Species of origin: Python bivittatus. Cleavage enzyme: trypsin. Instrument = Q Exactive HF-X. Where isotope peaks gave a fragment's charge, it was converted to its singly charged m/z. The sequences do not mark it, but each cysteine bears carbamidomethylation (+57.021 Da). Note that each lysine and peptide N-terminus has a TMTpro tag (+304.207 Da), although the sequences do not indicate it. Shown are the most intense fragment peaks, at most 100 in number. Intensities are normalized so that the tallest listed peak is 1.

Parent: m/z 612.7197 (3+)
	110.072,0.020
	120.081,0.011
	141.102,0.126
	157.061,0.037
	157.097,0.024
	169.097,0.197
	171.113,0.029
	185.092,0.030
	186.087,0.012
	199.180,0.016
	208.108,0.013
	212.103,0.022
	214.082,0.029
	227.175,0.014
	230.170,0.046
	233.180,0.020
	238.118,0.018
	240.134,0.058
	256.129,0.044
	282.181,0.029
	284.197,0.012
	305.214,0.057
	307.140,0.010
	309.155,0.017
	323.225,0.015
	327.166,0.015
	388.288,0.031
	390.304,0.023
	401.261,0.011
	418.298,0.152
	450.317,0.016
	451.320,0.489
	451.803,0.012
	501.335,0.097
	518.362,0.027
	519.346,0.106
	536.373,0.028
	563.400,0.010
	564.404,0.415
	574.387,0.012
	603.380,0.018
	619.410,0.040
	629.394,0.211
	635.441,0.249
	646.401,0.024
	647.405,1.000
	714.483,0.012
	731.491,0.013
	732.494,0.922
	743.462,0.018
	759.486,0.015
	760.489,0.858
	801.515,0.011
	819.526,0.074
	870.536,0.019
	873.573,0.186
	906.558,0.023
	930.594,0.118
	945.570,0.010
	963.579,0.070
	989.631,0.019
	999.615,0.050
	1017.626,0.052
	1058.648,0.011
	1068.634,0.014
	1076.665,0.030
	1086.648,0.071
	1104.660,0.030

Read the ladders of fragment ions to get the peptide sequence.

Precursor record: m/z 612.7197 | charge 3+ | neutral mass 1835.137 Da.

y series read C-terminus first; origin at water plus a proton (19.018):
y1 451.320: +432.302 = K(+304.21)
y2 564.404: +113.084 = L/I
y3 635.441: +71.037 = A
y4 732.494: +97.053 = P
y5 819.526: +87.032 = S
y6 906.558: +87.032 = S
y7 963.579: +57.021 = G
y8 1076.665: +113.086 = L/I
Taking the last y ion from MH+ leaves 759.48 = an unassigned stretch

Beginning at a proton (1.007), read the b ions from the N-terminus:
b1 418.298: +417.291 = L/I with the terminal +304.21
b2 519.346: +101.048 = T
b3 647.405: +128.059 = Q
b4 760.489: +113.084 = L/I
b5 873.573: +113.084 = L/I
b6 930.594: +57.021 = G
b7 1017.626: +87.032 = S
b8 1104.660: +87.034 = S

For the matched peptide, LTQILGSSPALK, the calculated mass is 1835.138 Da. Telling L from I takes more than these masses.

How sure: firm, 99%
Assigned peaks:
141.10 → internal PA-CO
157.10 → internal SP-CO
169.10 → internal PA
171.11 → internal LG
185.09 → internal SP
199.18 → internal IL-CO
227.18 → internal IL
238.12 → internal SPA-H2O
256.13 → internal SPA
282.18 → internal PAL
284.20 → internal ILG
305.21 → whole tag
390.30 → a1
401.26 → y5-H2O++
418.30 → b1
451.32 → y1
501.34 → b2-H2O
519.35 → b2
564.40 → y2
619.41 → a3
629.39 → b3-H2O
635.44 → y3
647.41 → b3
714.48 → y4-H2O
732.49 → y4
743.46 → b4-NH3
760.49 → b4
801.52 → y5-H2O
819.53 → y5
873.57 → b5
906.56 → y6
930.59 → b6
945.57 → y7-H2O
963.58 → y7
989.63 → a7
999.62 → b7-H2O
1017.63 → b7
1058.65 → y8-H2O
1076.67 → y8
1086.65 → b8-H2O
1104.66 → b8